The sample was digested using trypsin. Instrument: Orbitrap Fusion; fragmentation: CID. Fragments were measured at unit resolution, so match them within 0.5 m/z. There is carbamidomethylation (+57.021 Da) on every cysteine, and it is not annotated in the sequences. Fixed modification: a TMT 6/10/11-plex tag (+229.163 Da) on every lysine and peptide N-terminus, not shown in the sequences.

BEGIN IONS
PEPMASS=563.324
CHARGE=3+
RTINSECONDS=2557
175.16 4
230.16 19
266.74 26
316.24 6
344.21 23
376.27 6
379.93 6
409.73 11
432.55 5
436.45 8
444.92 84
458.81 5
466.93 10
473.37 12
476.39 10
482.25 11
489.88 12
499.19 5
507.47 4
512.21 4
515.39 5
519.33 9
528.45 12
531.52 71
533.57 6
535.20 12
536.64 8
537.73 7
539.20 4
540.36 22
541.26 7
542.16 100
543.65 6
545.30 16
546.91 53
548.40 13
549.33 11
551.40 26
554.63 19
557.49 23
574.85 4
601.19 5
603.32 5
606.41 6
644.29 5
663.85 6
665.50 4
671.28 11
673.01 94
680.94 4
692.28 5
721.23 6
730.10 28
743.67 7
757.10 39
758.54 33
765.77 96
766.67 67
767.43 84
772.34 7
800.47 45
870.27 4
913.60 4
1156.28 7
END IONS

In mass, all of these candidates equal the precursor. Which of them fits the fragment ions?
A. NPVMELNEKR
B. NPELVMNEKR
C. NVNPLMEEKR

Best fit: A

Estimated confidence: firm, 99%
Assignments:
175.16  y1
266.74  y2++
316.24  a1
344.21  b1
444.92  y5++
515.39  y2-NH3
540.36  b3
541.26  b3 iso1
557.49  parent-H2O+++
574.85  y7++
671.28  b4
673.01  y9++
757.10  b9++
800.47  b5
913.60  b6